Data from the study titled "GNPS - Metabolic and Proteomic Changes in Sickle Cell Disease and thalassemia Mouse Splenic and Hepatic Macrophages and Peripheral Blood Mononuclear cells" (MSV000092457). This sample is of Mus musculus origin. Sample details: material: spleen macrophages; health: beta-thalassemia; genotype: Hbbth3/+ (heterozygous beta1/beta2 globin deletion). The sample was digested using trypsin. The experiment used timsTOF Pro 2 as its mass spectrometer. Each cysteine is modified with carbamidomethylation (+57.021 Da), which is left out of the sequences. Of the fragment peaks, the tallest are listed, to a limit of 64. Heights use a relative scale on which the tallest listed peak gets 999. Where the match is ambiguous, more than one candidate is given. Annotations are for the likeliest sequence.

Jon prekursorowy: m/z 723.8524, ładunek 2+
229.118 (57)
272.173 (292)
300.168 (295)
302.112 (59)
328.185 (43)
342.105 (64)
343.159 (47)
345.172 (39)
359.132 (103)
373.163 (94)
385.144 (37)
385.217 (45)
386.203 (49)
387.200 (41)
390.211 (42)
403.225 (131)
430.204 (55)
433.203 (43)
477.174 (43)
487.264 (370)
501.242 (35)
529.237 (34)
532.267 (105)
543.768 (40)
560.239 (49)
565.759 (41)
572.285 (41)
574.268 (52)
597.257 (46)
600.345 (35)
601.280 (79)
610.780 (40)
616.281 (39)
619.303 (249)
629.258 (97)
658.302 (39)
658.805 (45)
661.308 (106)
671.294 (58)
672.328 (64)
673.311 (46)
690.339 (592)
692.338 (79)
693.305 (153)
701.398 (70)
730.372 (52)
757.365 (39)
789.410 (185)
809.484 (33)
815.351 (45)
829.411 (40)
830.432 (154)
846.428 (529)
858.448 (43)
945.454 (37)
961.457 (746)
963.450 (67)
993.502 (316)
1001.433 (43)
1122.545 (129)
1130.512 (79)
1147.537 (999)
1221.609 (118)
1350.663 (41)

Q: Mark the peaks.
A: 403.225: y3 +QQK, 532.267: y4 +E, 619.303: y5 +S, 690.339: y6 +A, 789.410: y7 +V, 846.428: y8 +G, 961.457: y9 +D, 1147.537: y10 +W, 574.268: y10^2, 300.168: b2 +LW, 601.280: b4 +WD, 658.302: b5 +G, 757.365: b6 +V, 385.217: y3-18, 386.203: y3-17, 672.328: y6-18, 673.311: y6-17, 829.411: y8-17, 1130.512: y10-17, 565.759: y10-17^2, 658.805: y11-17^2, 272.173: a2, 302.112: internal WD, 343.159: internal DGVA, 345.172: internal WW-28, 359.132: internal WDG, 373.163: internal WW

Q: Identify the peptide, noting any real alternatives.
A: LWWDGVASEQQK 99%

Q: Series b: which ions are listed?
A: b2, b4, b5 and b6.